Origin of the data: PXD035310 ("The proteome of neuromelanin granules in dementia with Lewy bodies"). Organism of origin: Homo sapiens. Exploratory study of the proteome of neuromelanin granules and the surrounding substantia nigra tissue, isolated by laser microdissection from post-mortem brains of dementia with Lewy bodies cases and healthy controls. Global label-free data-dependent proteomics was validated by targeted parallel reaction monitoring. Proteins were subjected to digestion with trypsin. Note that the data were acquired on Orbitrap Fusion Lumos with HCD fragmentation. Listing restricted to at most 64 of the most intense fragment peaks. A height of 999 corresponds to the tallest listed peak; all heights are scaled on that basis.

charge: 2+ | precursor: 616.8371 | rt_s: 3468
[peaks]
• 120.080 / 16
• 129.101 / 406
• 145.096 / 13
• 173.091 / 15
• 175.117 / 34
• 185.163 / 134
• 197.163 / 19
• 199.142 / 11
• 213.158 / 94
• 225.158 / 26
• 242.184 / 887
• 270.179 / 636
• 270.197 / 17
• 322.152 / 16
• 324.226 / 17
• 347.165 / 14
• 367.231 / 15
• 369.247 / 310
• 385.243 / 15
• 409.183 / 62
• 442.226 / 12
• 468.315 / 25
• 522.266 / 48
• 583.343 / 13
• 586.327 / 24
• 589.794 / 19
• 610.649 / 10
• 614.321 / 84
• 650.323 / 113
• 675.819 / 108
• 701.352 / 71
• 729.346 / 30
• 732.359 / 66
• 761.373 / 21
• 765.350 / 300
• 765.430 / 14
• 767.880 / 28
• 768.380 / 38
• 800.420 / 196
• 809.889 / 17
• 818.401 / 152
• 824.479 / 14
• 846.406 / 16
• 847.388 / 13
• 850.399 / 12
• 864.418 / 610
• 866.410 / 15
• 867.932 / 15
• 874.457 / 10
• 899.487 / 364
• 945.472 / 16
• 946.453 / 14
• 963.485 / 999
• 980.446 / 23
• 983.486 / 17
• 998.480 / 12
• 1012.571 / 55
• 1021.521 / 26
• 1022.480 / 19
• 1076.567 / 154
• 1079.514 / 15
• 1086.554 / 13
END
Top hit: [Carbamidomethyl]-VLVVDQLSM[Oxidation]R
Assignment confidence: moderate
Alternative assignments: none
Measured neutral mass: 1231.660 Da
Fragment annotation:
* 963.485 = y8
* 242.184 = a2
* 270.179 = b2
* 864.418 = y7
* 129.101 = a1
* 899.487 = y8-CH4SO
* 369.247 = b3
* 765.350 = y6
* 800.420 = y7-CH4SO
* 1076.567 = y9
* 185.163 = internal LV-CO
* 650.323 = y5
* 213.158 = internal LV
* 701.352 = y6-CH4SO
* 409.183 = y3
* 1012.571 = y9-CH4SO
* 522.266 = y4
* 175.117 = y1
* 468.315 = b4
* 586.327 = y5-CH4SO
* 945.472 = y8-H2O
* 322.152 = y2
* 846.406 = y7-H2O
* 824.479 = b7
* 946.453 = y8-NH3
* 583.343 = b5
* 847.388 = y7-NH3
* 442.226 = internal VVDQ
* 199.142 = internal VV